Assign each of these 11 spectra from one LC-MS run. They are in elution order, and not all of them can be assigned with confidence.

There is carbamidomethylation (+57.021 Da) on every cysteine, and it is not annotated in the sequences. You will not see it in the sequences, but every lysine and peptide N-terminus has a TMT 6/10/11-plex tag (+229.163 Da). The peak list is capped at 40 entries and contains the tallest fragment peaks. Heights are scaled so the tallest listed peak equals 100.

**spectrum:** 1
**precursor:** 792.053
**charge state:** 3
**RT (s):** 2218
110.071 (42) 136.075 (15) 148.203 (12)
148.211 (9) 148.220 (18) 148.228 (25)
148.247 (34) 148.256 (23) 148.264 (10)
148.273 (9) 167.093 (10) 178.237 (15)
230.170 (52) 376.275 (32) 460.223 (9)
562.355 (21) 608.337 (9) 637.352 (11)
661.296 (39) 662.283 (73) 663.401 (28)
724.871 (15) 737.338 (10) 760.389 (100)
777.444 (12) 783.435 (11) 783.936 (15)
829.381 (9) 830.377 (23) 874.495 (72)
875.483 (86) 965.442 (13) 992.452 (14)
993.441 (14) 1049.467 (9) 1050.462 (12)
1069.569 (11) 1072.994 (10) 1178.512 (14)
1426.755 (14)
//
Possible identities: {"N(deam)DSDPAYGQQGHPNTWK": "95%"}
Protein match: LIM zinc-binding domain-containing protein (LPP, A0ABI8AAJ6)
Observed mass: 2373.137 Da
Annotation:
- H immonium, 110.071
- Y immonium, 136.075
- whole tag, 230.170
- y1, 376.275
- b2, 460.223
- y2, 562.355
- b4, 662.283
- y3, 663.401
- y4, 777.444
- b6, 830.377
- y5, 874.495
- a7, 965.442
- b7, 993.441
- b8, 1050.462
- b9, 1178.512

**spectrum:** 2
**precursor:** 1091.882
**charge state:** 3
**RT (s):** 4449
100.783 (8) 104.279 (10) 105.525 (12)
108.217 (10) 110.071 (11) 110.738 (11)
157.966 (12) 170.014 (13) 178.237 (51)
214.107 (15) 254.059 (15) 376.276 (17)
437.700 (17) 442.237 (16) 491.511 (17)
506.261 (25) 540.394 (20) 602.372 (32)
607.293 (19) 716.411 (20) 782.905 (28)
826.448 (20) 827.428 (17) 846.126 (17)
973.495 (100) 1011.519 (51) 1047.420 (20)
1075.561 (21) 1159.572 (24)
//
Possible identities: {"CLHSVGQPLTGQGEPVSHWPCNPEK with an M+1 precursor": "90%"}
Protein match: phosphoenolpyruvate carboxykinase (GTP) (PCK2, A0ABI7ZXR9)
Observed mass: 3272.624 Da (M+1 peak)
Annotation:
- H immonium, 110.071
- y1, 376.276
- b6++, 442.237
- b7++, 506.261
- y3, 602.372
- internal-PVSHW, 607.293
- y4, 716.411
- b13++, 782.905
- b5, 826.448
- y6, 973.495
- b7, 1011.519
- y7, 1159.572

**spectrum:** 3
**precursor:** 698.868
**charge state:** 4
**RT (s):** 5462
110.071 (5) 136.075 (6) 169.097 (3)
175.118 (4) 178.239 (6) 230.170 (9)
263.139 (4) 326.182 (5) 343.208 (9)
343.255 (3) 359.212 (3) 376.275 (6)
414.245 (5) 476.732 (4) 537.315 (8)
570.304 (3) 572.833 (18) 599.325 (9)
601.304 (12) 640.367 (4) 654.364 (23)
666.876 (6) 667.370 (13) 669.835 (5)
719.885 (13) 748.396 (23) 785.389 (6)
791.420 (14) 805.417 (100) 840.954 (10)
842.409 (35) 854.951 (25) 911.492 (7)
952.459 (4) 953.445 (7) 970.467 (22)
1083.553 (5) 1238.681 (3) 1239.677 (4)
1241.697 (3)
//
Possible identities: {"EEVKEAYMGNVLQGGEGQAPAR with an M+1 precursor": "99%"}
Protein match: Acetyl-CoA acetyltransferase, mitochondrial (ACAT1, A0ABI7XE45)
Observed mass: 2791.443 Da (M+1 peak)
Annotation:
- Y immonium, 136.075
- internal-AP, 169.097
- y1, 175.118
- whole tag, 230.170
- y5-NH3++, 263.139
- y3-NH3, 326.182
- y3, 343.208
- b1, 359.212
- y4, 414.245
- y10-H2O++, 476.732
- b5++, 537.315
- b6++, 572.833
- y6, 599.325
- b7++, 654.364
- b8++, 719.885
- b9++, 748.396
- y8, 785.389
- b10++, 805.417
- y9, 842.409
- b11++, 854.951
- b12++, 911.492
- y10-H2O, 952.459
- y10-NH3, 953.445
- y10, 970.467
- y11, 1083.553

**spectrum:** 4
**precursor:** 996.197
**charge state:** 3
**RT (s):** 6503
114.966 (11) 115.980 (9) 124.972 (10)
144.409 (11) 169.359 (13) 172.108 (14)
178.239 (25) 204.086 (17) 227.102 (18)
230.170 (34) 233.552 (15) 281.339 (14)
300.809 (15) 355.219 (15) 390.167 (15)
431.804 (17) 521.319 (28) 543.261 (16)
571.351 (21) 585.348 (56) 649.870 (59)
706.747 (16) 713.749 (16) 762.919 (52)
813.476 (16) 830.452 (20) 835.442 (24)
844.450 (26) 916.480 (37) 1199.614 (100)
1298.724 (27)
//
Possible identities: {"KEPVEQEPEYVPWTATSGPGGIR with an M+1 precursor": "90%"}
Protein match: Nucleoporin Nup133/Nup155-like C-terminal domain-containing protein (NUP133, A0ABI7XXY0)
Observed mass: 2985.569 Da (M+1 peak)
Annotation:
- internal-EP, 227.102
- whole tag, 230.170
- internal-PEY, 390.167
- b5++, 521.319
- b6++, 585.348
- b7++, 649.870
- b9++, 762.919
- b10-H2O++, 835.442
- b10++, 844.450
- y10, 916.480
- y12, 1199.614
- b7, 1298.724

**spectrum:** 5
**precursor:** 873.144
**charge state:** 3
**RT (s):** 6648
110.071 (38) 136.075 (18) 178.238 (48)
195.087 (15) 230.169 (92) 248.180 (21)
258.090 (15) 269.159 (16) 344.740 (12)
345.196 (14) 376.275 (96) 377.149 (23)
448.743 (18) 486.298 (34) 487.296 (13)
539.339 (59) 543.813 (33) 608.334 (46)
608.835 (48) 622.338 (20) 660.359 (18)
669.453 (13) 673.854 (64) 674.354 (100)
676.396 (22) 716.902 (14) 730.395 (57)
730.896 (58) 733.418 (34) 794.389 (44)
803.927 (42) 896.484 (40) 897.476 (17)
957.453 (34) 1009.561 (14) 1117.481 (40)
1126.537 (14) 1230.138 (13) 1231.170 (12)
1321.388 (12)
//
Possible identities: {"TKPADDEMLFIYGHYK with an M+2 precursor": "99%"}
Protein match: Acyl-CoA-binding protein (REEP5, A0ABI7WN12)
Observed mass: 2616.410 Da (M+2 peak)
Annotation:
- H immonium, 110.071
- Y immonium, 136.075
- internal-GH, 195.087
- whole tag, 230.169
- b2++, 344.740
- y1, 376.275
- y5++, 448.743
- b5++, 486.298
- y2, 539.339
- b6++, 543.813
- b7++, 608.334
- b7++ isotope, 608.835
- b8++, 673.854
- b8++ isotope, 674.354
- y3, 676.396
- b9++, 730.395
- b9++ isotope, 730.896
- y4, 733.418
- b10++, 803.927
- y5, 896.484
- y6, 1009.561

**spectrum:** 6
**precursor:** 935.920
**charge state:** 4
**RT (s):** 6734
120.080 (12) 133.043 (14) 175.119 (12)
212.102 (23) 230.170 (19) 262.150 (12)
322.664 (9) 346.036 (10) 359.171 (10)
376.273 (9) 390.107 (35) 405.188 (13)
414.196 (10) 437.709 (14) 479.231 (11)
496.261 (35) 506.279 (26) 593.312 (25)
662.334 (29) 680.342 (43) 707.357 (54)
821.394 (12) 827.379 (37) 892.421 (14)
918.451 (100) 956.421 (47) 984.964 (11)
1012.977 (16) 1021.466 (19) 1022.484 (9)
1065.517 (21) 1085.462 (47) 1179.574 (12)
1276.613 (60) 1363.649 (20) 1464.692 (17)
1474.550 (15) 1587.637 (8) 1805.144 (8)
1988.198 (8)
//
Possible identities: {"FESSM(ox)EECGGDLQGPTGTFTSPNFPNPNPHSR with an M+1 precursor": "99%"}
Protein match: Cubilin (CUBN, A0ABI7YTC7)
Observed mass: 3739.651 Da (M+1 peak)
Annotation:
- F immonium, 120.080
- C(cam) immonium, 133.043
- y1, 175.119
- internal-PN, 212.102
- whole tag, 230.170
- y2, 262.150
- internal-PNF, 359.171
- internal-CGGD, 390.107
- internal-GDLQ, 414.196
- y4-NH3, 479.231
- y4, 496.261
- b2, 506.279
- b3, 593.312
- b4-H2O, 662.334
- b4, 680.342
- y6, 707.357
- y7, 821.394
- b5, 827.379
- b6-CH4SO, 892.421
- y8, 918.451
- b6, 956.421
- y19++, 1012.977
- b7-CH4SO, 1021.466
- y9, 1065.517
- b7, 1085.462
- y11, 1276.613
- y12, 1363.649
- y13, 1464.692
- b11, 1474.550
- b12, 1587.637

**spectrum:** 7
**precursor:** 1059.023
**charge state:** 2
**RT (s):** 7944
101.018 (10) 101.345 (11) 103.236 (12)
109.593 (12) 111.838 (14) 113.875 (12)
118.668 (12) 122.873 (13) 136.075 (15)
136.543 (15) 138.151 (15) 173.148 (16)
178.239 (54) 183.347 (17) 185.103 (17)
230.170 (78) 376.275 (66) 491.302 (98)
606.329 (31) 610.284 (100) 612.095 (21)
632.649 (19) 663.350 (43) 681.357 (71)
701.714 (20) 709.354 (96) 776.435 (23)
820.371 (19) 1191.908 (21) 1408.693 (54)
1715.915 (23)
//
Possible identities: {"YCGVPGEYWLGN(deam)DK": "99%"}
Protein match: Fibrinogen beta chain (FGB, A0ABI7Z0Z5)
Observed mass: 2116.031 Da
Annotation:
- Y immonium, 136.075
- whole tag, 230.170
- y1, 376.275
- y2, 491.302
- y3, 606.329
- b3, 610.284
- y4, 663.350
- a4, 681.357
- b4, 709.354
- y5, 776.435
- y10, 1408.693

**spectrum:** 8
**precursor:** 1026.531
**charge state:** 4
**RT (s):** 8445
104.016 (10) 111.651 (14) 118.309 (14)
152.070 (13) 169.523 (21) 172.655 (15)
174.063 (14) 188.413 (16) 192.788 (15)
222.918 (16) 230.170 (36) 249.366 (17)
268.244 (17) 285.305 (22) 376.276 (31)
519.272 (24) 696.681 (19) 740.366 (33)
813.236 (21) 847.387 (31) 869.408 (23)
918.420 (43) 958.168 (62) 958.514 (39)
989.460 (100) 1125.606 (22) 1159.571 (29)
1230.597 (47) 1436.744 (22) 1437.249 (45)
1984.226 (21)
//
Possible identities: {"EEETEAAIGAPPAATEGPETKPVLMALAEGPGAEGPR with an M+1 precursor": "60%"}
Observed mass: 4102.095 Da (M+1 peak)
Annotation:
- whole tag, 230.170
- y8, 740.366
- b5, 847.387
- y9, 869.408
- b6, 918.420
- y27+++, 958.168
- b7, 989.460
- b9, 1159.571
- b10, 1230.597
- y27++, 1436.744
- y27++ isotope, 1437.249

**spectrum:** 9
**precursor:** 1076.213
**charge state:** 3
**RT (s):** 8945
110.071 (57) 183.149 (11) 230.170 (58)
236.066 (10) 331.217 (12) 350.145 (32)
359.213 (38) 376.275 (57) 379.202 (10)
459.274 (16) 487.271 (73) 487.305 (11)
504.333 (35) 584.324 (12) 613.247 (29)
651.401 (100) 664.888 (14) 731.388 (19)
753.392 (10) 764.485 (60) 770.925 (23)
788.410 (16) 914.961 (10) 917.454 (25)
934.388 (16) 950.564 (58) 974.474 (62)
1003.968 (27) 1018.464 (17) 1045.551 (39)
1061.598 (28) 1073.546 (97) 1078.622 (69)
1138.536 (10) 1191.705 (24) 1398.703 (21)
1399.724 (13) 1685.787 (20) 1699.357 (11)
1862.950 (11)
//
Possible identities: {"EQPFGEGVPLDGDDPDHIQWIFQK with an M+1 precursor": "99%"}
Protein match: NEDD8-activating enzyme E1 catalytic subunit (UBA3, A0ABI7W578)
Observed mass: 3225.617 Da (M+1 peak)
Annotation:
- H immonium, 110.071
- whole tag, 230.170
- a1, 331.217
- internal-PDH, 350.145
- b1, 359.213
- y1, 376.275
- a2, 459.274
- b2, 487.271
- y2-NH3, 487.305
- y2, 504.333
- b3, 584.324
- internal-PLDGDD, 613.247
- y3, 651.401
- y8++, 664.888
- b4, 731.388
- y4, 764.485
- y10++, 770.925
- b5, 788.410
- b6, 917.454
- y5, 950.564
- b7, 974.474
- a8, 1045.551
- y6-NH3, 1061.598
- b8, 1073.546
- y6, 1078.622
- b19++, 1138.536
- y7, 1191.705
- b11, 1398.703
- b14, 1685.787

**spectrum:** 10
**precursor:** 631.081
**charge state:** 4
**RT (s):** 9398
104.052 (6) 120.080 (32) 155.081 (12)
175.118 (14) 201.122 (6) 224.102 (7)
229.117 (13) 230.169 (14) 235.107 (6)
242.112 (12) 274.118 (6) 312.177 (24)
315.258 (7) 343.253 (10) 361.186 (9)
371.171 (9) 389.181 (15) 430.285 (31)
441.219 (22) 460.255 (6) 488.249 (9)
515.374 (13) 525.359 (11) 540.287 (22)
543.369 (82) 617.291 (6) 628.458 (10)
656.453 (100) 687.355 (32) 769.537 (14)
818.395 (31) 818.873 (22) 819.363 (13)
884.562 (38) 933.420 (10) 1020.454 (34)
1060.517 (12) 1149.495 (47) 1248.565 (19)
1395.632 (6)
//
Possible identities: {"ISLLLDPGSFVESDMFVEHR with an M+1 precursor": "99%"}
Protein match: Propionyl-CoA carboxylase beta chain, mitochondrial (PCCB, A0ABI7ZH36)
Observed mass: 2520.295 Da (M+1 peak)
Annotation:
- M immonium, 104.052
- F immonium, 120.080
- internal-PG, 155.081
- y1, 175.118
- internal-SL, 201.122
- internal-PGS-H2O, 224.102
- internal-LD, 229.117
- whole tag, 230.169
- internal-SF, 235.107
- internal-PGS, 242.112
- y2, 312.177
- a1, 315.258
- b1, 343.253
- internal-PGSF, 389.181
- b2, 430.285
- y3, 441.219
- internal-PGSFV, 488.249
- a3, 515.374
- b3-H2O, 525.359
- y4, 540.287
- b3, 543.369
- internal-PGSFVE, 617.291
- a4, 628.458
- b4, 656.453
- y5, 687.355
- b5, 769.537
- y6, 818.395
- y14++, 818.873
- b6, 884.562
- y7, 933.420
- y8, 1020.454
- y9, 1149.495
- y10, 1248.565
- y11, 1395.632

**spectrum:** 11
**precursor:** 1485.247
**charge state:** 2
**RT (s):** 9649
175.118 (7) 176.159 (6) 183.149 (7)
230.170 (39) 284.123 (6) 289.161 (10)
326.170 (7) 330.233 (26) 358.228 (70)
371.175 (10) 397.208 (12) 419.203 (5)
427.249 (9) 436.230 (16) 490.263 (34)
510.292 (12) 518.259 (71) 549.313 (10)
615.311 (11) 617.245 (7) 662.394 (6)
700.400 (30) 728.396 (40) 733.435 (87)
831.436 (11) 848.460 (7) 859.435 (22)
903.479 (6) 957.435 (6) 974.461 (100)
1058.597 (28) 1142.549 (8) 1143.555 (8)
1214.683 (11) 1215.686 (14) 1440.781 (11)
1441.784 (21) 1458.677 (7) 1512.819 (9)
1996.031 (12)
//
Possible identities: {"QCPIMDPAWEAPEGVPIDAIIFGGR with an M+1 precursor": "99%"}
Protein match: phosphoenolpyruvate carboxykinase (GTP) (PCK2, A0ABI7ZXR9)
Observed mass: 2968.479 Da (M+1 peak)
Annotation:
- y1, 175.118
- whole tag, 230.170
- internal-DPA, 284.123
- y3, 289.161
- internal-PID, 326.170
- a1, 330.233
- b1, 358.228
- internal-CPI, 371.175
- internal-PIDA, 397.208
- y4-NH3, 419.203
- y4, 436.230
- a2, 490.263
- internal-PIDAI, 510.292
- b2, 518.259
- y5, 549.313
- b3, 615.311
- y6, 662.394
- a4, 700.400
- b4, 728.396
- y7, 733.435
- y8-NH3, 831.436
- y8, 848.460
- b5, 859.435
- b6-NH3, 957.435
- b6, 974.461
- y10, 1058.597
- b8, 1142.549
- b8 isotope, 1143.555
- y12, 1214.683
- y12 isotope, 1215.686
- y14, 1440.781
- y14 isotope, 1441.784

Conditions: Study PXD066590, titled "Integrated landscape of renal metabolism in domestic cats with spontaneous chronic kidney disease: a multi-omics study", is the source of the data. Organism(s): Felis catus. The protein sample was treated with trypsin for digestion. These spectra were measured on Orbitrap Fusion Lumos.